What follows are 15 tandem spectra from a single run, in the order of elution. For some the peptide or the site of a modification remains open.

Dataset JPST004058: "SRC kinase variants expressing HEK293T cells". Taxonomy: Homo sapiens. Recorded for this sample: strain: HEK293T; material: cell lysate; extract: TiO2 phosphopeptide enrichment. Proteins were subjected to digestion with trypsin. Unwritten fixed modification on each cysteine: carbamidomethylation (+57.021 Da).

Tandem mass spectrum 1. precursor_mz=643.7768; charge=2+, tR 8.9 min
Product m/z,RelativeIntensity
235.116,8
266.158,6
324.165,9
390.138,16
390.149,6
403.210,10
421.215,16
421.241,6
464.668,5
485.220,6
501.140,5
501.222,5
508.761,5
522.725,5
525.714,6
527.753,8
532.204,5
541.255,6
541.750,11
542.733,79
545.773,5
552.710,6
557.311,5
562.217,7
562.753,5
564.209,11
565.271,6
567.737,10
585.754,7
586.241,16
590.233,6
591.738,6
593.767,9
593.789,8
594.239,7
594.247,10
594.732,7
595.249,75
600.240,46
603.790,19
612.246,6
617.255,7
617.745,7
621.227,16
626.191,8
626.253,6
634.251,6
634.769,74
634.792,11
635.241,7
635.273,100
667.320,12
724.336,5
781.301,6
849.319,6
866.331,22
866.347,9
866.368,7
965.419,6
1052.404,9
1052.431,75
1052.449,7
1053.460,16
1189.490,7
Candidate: PHSVSSAGSSY[Phospho]K
Confidence in the match: high, 99%
Fragment ions:
635.273	precursor-NH3²⁺
595.249	y11²⁺
1052.431	y10
634.769	precursor-H2O²⁺
866.331	y8
621.227	y5
421.215	b4
390.138	y2
586.241	y11-H2O²⁺
564.209	y4
403.210	b4-H2O
324.165	internal HSV
235.116	b2
1189.490	y11
390.149	y7²⁺
849.319	y8-NH3

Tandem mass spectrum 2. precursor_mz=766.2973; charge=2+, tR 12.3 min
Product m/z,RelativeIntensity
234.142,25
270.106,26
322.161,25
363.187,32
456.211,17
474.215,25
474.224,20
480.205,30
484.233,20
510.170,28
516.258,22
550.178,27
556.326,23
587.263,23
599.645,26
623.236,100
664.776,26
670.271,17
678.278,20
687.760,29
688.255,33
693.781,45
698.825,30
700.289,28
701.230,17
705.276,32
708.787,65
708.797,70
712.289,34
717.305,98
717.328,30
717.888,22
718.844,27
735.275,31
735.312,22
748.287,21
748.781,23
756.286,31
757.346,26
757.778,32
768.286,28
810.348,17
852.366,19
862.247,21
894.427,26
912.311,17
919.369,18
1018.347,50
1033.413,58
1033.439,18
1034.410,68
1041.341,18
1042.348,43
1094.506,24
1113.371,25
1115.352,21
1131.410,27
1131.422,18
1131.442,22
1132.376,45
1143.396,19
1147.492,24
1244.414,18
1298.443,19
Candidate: GTEINS[Phospho]DDEQESK
Confidence in the match: high, 99%
Fragment ions:
717.305	precursor-H3PO4²⁺
1034.410	y9-H3PO4 iso1
1033.413	y9-H3PO4
757.778	precursor-NH3²⁺
363.187	y3
270.106	b3-H2O
1113.371	y9-H2O
234.142	y2
474.215	y4-NH3
735.312	y6
1298.443	b11
919.369	y8-H3PO4
1041.341	b9
912.311	b8

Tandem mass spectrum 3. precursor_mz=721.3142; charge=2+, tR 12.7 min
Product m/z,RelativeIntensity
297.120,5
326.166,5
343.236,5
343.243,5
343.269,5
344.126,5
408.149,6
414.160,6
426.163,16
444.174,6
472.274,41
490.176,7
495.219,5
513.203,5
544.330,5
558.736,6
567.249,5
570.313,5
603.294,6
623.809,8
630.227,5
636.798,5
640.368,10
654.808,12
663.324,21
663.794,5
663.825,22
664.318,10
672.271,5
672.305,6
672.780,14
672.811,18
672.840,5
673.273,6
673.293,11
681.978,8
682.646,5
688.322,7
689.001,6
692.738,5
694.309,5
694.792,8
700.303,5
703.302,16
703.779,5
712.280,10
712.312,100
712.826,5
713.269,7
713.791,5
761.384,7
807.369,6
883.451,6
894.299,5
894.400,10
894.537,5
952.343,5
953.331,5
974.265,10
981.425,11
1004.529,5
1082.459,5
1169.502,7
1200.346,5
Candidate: QGSSTSSS[Phospho]PAPVEK
Confidence in the match: fairly high, 90%
Other candidates: QGSSTSS[Phospho]SPAPVEK [very low, 5%]
Fragment ions, taking the likeliest candidate:
712.312	precursor-H2O²⁺
472.274	y4
981.425	y9
894.400	y8
640.368	y6
1169.502	y11
883.451	y9-H3PO4
444.174	b5-NH3
807.369	y7
952.343	b10-H2O
953.331	b10-NH3
1082.459	y10

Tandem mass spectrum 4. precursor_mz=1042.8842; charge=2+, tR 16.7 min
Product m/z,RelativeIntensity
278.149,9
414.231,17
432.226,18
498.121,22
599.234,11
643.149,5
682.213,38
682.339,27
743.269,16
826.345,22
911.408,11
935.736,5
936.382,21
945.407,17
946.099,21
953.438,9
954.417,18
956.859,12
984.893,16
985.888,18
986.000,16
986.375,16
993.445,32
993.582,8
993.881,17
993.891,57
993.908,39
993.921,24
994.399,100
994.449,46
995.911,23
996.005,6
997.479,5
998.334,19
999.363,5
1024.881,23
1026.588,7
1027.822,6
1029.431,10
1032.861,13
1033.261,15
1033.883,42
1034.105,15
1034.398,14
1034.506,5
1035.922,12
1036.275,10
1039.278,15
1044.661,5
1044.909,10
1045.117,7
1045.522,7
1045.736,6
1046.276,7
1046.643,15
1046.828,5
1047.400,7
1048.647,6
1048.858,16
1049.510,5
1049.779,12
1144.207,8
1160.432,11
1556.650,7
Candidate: none found

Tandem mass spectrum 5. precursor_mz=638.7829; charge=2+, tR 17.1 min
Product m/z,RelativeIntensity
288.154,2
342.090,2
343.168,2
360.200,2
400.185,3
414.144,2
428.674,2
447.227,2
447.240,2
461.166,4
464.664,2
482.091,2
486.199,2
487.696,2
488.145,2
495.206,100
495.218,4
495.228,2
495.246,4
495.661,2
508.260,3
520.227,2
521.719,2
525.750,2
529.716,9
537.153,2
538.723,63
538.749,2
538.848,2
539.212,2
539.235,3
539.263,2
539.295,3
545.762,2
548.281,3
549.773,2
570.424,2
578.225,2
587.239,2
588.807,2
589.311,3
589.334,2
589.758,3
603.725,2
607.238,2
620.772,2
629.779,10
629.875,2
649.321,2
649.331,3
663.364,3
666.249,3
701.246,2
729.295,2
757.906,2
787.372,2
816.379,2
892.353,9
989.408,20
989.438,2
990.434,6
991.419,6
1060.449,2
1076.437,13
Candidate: SLSPY[Phospho]TTSANR
Confidence in the match: high, 99%
Fragment ions:
495.206	y8²⁺
538.723	y9²⁺
989.408	y8
1076.437	y9
629.779	precursor-H2O²⁺
529.716	y9-H2O²⁺
892.353	y7
649.331	y6
548.281	y5
343.168	y3-NH3
288.154	b3
729.295	b6
486.199	y8-H2O²⁺
447.227	y4
360.200	y3

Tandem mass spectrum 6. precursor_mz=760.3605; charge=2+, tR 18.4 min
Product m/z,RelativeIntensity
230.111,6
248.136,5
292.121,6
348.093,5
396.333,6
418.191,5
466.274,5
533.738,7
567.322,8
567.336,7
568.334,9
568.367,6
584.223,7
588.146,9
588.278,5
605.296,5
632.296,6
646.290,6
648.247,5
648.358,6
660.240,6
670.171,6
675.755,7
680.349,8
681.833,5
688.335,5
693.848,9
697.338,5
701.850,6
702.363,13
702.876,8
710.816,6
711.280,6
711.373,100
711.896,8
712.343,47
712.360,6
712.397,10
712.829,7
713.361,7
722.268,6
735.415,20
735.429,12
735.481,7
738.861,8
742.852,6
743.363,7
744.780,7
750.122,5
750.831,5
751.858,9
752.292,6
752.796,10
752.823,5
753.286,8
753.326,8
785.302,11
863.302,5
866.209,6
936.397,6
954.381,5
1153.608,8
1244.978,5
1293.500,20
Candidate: unknown

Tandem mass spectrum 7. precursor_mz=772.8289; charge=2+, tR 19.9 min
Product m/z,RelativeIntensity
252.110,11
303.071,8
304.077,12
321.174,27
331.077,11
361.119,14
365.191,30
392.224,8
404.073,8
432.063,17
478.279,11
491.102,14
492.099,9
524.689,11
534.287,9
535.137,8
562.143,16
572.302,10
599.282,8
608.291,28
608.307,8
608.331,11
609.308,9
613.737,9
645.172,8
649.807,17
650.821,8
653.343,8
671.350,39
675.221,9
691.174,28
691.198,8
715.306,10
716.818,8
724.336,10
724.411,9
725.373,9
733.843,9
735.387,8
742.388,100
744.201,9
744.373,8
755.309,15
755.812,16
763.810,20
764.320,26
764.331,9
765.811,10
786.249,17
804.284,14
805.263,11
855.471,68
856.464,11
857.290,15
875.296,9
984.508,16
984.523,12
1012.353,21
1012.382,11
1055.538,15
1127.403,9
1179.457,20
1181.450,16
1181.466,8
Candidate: NHLLES[Phospho]EDSYTR at M+1
Confidence in the match: very low, 15%
Other candidates: NHLLESEDSY[Phospho]TR at M+1 [very low, 10%]; NHLLESEDS[Phospho]YTR at M+1 [very low, 10%]
Fragment ions, taking the likeliest candidate:
365.191	b3
763.810	precursor-NH3²⁺
1179.457	y9
478.279	b4
252.110	b2
524.689	y8-H2O²⁺
715.306	y11²⁺

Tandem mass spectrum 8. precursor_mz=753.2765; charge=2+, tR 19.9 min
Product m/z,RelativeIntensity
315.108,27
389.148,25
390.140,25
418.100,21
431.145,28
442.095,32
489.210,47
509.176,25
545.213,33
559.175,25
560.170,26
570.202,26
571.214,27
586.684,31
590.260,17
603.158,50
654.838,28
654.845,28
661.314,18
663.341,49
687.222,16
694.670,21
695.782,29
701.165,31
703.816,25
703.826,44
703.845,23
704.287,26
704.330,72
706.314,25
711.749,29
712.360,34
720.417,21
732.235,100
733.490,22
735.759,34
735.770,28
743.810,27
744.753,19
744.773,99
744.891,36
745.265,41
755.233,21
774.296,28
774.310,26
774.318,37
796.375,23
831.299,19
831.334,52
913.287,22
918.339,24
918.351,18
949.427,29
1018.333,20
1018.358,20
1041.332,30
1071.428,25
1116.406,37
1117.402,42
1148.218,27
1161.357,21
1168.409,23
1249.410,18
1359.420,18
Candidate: KESY[Phospho]SVY[Phospho]VY[Phospho]K
Confidence in the match: fairly high, 85%
Other candidates: KES[Phospho]YSVY[Phospho]VY[Phospho]K [very low, 10%]
Fragment ions, taking the likeliest candidate:
732.235	y4
489.210	y3
1117.402	b8 iso1
1116.406	b8
704.287	precursor-H3PO4²⁺
570.202	b4-H2O
774.310	b6
390.140	y2
509.176	b7²⁺
918.339	y6
1161.357	y7
418.100	internal SY[Phospho]S
744.753	precursor-NH3²⁺
831.299	y5
1359.420	b9

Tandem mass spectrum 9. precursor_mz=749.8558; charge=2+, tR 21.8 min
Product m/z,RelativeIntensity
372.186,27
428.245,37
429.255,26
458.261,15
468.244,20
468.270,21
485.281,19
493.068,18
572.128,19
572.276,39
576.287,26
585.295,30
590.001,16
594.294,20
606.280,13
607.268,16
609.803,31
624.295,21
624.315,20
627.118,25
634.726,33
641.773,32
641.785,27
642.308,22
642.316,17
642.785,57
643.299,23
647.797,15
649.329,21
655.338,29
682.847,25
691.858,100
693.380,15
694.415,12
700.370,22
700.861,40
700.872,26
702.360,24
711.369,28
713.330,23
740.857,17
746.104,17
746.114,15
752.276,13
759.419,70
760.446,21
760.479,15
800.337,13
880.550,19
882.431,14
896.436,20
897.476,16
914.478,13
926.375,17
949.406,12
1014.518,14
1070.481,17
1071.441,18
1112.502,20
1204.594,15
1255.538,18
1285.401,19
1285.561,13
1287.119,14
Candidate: not identified

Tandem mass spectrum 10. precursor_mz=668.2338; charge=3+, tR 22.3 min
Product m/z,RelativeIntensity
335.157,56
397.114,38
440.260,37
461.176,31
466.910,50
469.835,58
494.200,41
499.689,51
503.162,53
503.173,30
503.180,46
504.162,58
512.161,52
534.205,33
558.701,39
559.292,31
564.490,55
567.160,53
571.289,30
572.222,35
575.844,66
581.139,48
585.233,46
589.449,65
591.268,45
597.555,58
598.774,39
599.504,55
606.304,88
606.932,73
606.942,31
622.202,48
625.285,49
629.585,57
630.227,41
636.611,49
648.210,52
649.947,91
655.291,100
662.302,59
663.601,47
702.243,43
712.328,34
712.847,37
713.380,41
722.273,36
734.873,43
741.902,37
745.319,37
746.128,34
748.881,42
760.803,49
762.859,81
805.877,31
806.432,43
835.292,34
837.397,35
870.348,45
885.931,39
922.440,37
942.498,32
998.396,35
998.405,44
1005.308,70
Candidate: none found

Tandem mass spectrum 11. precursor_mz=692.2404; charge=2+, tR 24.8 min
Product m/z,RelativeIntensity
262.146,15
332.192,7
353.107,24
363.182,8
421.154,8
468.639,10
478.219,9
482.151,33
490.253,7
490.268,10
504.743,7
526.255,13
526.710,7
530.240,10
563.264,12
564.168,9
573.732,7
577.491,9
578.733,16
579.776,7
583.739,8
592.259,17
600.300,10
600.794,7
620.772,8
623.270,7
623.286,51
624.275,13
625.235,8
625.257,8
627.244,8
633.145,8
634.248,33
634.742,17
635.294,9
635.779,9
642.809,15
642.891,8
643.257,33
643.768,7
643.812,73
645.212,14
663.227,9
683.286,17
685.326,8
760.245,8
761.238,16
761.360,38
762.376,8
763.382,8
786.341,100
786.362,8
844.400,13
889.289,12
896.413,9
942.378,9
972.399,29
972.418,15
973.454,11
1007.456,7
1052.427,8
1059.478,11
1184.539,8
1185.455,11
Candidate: ES[Phospho]DGEYDEFGR
Confidence in the match: medium, 75%
Fragment ions:
786.341	y6
623.286	y5
643.257	precursor-H3PO4²⁺
972.399	y8
578.733	y10-H3PO4²⁺
663.227	b6-H3PO4

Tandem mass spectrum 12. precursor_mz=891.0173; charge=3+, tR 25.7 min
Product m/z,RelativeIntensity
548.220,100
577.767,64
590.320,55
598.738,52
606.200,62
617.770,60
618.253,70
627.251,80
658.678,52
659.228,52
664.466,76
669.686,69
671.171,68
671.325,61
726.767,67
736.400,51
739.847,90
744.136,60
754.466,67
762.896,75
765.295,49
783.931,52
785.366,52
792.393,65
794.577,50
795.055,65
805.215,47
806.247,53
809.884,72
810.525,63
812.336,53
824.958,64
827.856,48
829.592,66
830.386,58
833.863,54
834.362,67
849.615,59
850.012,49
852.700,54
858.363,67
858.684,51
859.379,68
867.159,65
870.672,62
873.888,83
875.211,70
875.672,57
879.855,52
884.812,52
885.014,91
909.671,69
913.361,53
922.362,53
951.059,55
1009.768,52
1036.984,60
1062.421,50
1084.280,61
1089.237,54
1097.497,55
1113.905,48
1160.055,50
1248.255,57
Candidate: unknown

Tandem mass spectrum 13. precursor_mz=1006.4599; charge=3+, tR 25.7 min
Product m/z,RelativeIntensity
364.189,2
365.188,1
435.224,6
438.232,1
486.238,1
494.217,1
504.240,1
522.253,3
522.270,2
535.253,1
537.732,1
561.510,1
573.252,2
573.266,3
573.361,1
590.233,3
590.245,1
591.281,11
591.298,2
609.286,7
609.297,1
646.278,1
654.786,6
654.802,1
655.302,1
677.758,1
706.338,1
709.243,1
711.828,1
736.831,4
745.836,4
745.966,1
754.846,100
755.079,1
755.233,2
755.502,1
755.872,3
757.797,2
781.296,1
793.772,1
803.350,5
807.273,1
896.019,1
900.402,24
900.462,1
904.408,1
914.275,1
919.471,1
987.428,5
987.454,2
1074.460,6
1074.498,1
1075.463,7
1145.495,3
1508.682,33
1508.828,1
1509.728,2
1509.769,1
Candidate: none found

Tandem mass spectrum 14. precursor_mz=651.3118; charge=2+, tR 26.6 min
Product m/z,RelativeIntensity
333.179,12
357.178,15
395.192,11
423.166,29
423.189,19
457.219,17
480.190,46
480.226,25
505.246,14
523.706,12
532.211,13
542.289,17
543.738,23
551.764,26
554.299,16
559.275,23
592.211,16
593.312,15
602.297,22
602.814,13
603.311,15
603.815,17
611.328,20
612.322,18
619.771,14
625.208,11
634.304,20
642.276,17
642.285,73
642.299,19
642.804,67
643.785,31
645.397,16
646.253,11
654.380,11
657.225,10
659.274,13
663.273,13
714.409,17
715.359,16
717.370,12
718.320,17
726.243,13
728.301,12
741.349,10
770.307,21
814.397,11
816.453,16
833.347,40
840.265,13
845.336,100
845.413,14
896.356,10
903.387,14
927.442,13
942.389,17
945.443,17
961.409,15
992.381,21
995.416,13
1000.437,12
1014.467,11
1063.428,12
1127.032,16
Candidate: PSATGY[Phospho]LGSVAAK
Confidence in the match: low, 40%
Fragment ions:
642.804	precursor-NH3²⁺
559.275	y11²⁺
770.307	b7
642.299	precursor-H2O²⁺
945.443	y9
645.397	y7
357.178	b4
995.416	b10-H2O
927.442	y9-H2O
657.225	b6
896.356	b9-H2O

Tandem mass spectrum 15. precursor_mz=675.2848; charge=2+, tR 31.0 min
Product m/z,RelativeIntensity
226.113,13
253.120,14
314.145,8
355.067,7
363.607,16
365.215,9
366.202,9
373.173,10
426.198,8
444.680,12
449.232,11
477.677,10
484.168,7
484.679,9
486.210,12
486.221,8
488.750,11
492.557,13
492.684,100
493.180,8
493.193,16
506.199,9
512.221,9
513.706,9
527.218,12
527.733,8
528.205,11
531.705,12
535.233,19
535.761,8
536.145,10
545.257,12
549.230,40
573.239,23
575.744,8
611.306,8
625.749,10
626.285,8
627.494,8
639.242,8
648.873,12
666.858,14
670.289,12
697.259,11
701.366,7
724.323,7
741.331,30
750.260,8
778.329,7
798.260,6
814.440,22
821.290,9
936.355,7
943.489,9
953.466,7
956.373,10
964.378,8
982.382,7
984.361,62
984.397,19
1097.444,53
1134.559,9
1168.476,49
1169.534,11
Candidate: AYHNSPAY[Phospho]LAY
Confidence in the match: high, 99%
Fragment ions:
492.684	b8²⁺
984.361	b8
1097.444	b9
1168.476	b10
549.230	b9²⁺
741.331	b7
573.239	b5
253.120	y2
486.210	b4
670.289	b6
366.202	y3
575.744	b10-H2O²⁺
484.168	b8-NH3²⁺